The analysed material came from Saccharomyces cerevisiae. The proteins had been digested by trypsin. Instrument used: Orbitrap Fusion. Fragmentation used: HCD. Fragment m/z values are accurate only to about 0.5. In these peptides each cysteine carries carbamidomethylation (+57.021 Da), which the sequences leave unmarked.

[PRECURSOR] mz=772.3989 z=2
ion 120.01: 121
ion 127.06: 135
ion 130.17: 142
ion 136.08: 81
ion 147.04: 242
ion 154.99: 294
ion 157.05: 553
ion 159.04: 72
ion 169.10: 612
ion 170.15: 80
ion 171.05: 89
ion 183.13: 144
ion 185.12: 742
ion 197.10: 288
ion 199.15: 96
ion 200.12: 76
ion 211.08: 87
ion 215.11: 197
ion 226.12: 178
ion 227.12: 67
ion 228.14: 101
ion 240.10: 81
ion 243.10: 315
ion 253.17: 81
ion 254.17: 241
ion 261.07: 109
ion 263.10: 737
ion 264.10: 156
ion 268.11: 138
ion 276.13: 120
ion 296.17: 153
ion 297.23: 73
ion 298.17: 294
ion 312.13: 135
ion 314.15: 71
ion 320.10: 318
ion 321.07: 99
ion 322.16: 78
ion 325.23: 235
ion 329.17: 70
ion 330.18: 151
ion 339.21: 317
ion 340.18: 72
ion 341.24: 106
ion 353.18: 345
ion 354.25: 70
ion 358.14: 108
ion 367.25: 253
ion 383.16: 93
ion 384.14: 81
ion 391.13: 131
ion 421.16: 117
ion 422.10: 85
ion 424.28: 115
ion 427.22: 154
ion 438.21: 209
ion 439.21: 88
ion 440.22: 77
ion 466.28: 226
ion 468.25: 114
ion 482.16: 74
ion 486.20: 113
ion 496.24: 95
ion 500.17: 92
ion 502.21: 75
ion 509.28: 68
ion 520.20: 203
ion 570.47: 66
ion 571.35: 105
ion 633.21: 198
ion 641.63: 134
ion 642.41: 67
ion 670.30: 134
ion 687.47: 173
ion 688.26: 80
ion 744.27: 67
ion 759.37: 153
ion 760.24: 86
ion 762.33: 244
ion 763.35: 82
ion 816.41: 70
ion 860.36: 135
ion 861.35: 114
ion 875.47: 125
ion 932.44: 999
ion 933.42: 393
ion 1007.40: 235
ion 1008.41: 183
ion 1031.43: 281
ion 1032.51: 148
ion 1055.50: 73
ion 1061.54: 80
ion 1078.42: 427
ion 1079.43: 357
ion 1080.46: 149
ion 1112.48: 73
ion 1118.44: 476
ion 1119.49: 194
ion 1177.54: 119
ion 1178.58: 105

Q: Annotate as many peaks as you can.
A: 263.10 y2 | 1078.42 y10 | 1079.43 y10 iso1 | 320.10 y3 | 339.21 a4 | 367.25 b4 | 1007.40 y9 | 466.28 b5 | 438.21 a5 | 1008.41 y9 iso1 | 687.47 y13^2 | 759.37 y7 | 268.11 b3 | 860.36 y8 | 120.01 immonium F | 1177.54 y11 | 421.16 y4 | 1178.58 y11 iso1 | 171.05 b2 | 760.24 y7 iso1 | 240.10 a3 | 509.28 a6

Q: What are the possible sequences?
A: IGPVVAFTHNSTGPF, high, 99%